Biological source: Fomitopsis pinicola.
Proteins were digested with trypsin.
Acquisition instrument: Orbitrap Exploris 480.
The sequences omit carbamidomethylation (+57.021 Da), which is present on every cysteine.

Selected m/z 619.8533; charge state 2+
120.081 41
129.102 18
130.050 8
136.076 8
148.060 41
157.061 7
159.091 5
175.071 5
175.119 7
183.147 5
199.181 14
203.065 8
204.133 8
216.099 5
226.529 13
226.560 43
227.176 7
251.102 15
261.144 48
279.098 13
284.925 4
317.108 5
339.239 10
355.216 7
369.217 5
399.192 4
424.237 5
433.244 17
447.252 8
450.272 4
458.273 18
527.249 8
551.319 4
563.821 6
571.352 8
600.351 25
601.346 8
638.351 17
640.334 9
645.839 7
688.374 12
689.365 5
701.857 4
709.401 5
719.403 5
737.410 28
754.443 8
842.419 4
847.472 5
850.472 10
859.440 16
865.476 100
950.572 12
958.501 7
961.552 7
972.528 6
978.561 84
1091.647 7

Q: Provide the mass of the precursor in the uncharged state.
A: 1237.692 Da, from (m/z − 1.00728) × 2.

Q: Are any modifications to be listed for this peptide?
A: None to report.

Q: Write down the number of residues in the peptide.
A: Length: 11 residues.

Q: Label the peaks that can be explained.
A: y1-H2O 130.05; y1 148.06; int(DS-CO) 175.07; int(IL-CO) 199.18; int(DS) 203.07; int(IL) 227.18; y2 261.14; b3 339.24; b7++ 369.22; b8-H2O++ 424.24; b8++ 433.24; int(PDSVQ) 527.25; b5 551.32; b6 638.35; int(PDSVQI) 640.33; b7-H2O 719.40; b8-H2O 847.47; b8 865.48; a9 950.57; b9 978.56; b10 1091.65

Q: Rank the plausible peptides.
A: {"KPLPDSVQILE": "99%"}

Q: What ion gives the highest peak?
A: For m/z 865.476, the assignment is b8: the first 8 residues (KPLPDSVQ), charge 1+.